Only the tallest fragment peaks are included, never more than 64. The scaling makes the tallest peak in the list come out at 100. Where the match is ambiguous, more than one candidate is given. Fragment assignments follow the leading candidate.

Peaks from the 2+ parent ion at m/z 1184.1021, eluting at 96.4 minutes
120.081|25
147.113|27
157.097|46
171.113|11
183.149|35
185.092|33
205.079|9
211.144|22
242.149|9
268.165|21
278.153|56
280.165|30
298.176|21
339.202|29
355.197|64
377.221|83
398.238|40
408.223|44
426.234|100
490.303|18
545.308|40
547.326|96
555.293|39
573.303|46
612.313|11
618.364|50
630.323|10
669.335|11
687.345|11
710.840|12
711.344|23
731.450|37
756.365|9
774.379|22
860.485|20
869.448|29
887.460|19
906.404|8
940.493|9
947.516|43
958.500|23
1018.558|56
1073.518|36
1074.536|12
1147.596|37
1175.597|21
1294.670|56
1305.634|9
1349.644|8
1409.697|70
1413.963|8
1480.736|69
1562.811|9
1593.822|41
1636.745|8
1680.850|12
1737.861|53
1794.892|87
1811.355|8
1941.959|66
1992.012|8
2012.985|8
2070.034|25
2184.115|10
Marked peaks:
mz,ion
147.113,y1 +K
278.153,y2 +M
377.221,y3 +V
490.303,y4 +I
547.326,y5 +G
618.364,y6 +A
731.450,y7 +L
860.485,y8 +E
947.516,y9 +S
1018.558,y10 +A
1147.596,y11 +E
1294.670,y12 +F
1409.697,y13 +D
1480.736,y14 +A
1593.822,y15 +L
1680.850,y16 +S
1737.861,y17 +G
1794.892,y18 +G
1941.959,y19 +F
2012.985,y20 +A
2070.034,y21 +G
185.092,b2 +SP
298.176,b3 +I
355.197,b4 +G
426.234,b5 +A
573.303,b6 +F
630.323,b7 +G
687.345,b8 +G
774.379,b9 +S
887.460,b10 +L
958.500,b11 +A
1073.518,b12 +D
1349.644,b14 +FE
1636.745,b17 +ASE
280.165,b3-H2O
408.223,b5-H2O
555.293,b6-H2O
612.313,b7-H2O
669.335,b8-H2O
756.365,b9-H2O
940.493,b11-H2O
157.097,a2
398.238,a5
545.308,a6
171.113,internal IG
183.149,internal PI-CO
211.144,internal PI
242.149,internal IGA
268.165,internal PIG
339.202,internal PIGA
120.081,immonium F
Peptide call: SPIGAFGGSLADFEASELAGIVMK
ID confidence: confident
Elemental formula: C106H167N25O34S | Error: +2.9 ppm | Intensity explained: 92% | Protein: Acetyl-CoA acetyltransferase (THSYN_06770, A0A2K8U520) | Observed mass: 2366.190 Da

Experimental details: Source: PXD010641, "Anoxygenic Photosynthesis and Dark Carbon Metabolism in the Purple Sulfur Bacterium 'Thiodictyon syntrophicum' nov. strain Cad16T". Derived from Candidatus Thiodictyon syntrophicum str. Cad16. The sample: strain: Cad16T; genome: GCA_002813775.1; material: cells from in situ dialysis bag culture; medium: autotrophic Pfennig's medium II; setting: Lake Cadagno chemocline, in situ. Proteins were cut into peptides with trypsin. Acquisition: HCD on Q Exactive.